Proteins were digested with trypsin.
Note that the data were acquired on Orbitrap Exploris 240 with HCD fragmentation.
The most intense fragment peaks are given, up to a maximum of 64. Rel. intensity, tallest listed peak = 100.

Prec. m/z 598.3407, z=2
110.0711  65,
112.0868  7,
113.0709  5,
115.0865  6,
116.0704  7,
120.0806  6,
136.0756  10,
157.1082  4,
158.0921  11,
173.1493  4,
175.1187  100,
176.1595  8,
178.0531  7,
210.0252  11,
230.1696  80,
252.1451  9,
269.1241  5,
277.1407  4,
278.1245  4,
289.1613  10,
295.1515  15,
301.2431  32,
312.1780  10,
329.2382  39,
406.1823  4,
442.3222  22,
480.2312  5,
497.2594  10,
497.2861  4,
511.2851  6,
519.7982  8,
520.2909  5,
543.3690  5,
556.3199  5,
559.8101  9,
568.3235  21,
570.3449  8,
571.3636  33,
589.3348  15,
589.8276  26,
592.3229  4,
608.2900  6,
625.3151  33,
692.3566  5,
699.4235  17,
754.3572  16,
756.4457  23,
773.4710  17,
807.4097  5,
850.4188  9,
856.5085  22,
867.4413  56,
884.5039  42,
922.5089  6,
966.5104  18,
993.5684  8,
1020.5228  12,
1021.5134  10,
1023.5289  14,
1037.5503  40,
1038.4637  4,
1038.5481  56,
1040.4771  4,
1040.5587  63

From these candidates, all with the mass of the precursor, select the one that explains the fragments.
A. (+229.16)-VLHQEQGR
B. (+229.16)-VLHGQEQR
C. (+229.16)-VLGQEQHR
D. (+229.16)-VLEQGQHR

The answer is D. Count of matched b and y ions: 6 for A, 6 for B, 9 for C and 13 for D.

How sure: very strong, 99%
Annotation:
- imm(H), 110.0711
- imm(R-NH3), 112.0868
- y1-H2O, 157.1082
- y1-NH3, 158.0921
- y1, 175.1187
- cleaved tag, 230.1696
- y2-NH3, 295.1515
- a1, 301.2431
- y2, 312.1780
- b1, 329.2382
- b2, 442.3222
- y4-NH3, 480.2312
- y4, 497.2594
- b7^2, 511.2851
- a3, 543.3690
- b3, 571.3636
- p-H2O^2, 589.3348
- p-NH3^2, 589.8276
- y5-NH3, 608.2900
- y5, 625.3151
- b4, 699.4235
- y6, 754.3572
- b5, 756.4457
- y7-NH3, 850.4188
- a6, 856.5085
- y7, 867.4413
- b6, 884.5039